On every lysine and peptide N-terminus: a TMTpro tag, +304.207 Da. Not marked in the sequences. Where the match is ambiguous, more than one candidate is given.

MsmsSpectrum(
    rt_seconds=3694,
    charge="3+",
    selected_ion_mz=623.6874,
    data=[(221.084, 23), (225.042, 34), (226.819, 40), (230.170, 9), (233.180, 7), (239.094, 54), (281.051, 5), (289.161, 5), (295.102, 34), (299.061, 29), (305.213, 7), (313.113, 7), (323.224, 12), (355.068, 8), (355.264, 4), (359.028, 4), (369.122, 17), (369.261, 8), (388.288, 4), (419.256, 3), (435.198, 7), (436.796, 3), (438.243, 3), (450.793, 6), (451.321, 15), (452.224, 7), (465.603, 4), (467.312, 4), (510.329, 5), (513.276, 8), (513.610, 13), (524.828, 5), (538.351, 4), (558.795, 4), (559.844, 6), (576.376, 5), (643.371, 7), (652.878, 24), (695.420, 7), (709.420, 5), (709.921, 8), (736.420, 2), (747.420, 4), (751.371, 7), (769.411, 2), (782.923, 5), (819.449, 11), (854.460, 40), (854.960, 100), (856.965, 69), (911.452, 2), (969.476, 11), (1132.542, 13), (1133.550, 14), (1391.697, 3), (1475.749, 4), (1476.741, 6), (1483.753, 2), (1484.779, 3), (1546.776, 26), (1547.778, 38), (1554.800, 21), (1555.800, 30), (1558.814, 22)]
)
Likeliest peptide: KYFAEGIYGGR
Certainty: 90%
Theoretical neutral mass: 1868.0442 Da
Mass error: -2.0 ppm
Bonds covered: 6 of 10
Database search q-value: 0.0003
From protein: Putative phosphoglycerol transferase (Bd1676, Q6MMF7)
Location: 543-553
Protein's organism: Bdellovibrio bacteriovorus
Measured neutral mass: 1868.040 Da
Order taken from the database: F3-A4, E5-G6, G9-R11
What each peak is:
y3 289.161
intact tag 305.213
b1(2+) 369.261
y4-17 435.198
b2(2+) 450.793
y4 452.224
b4(2+) 559.844
b6(2+) 652.878
b7(2+) 709.420
b7(2+)+i 709.921
y7 751.371
y9 969.476
y10 1132.542
y10+i 1133.550

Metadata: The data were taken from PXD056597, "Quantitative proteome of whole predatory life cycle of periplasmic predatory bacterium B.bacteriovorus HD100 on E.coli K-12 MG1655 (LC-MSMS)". The sample was sourced from Bdellovibrio bacteriovorus HD100. Sample conditions: strain: HD100 and K-12 MG1655; material: cell pellet; genotype: wild type; medium: Ca/HEPES buffer. Proteins were proteolysed with trypsin. Data acquired on Orbitrap Fusion Lumos.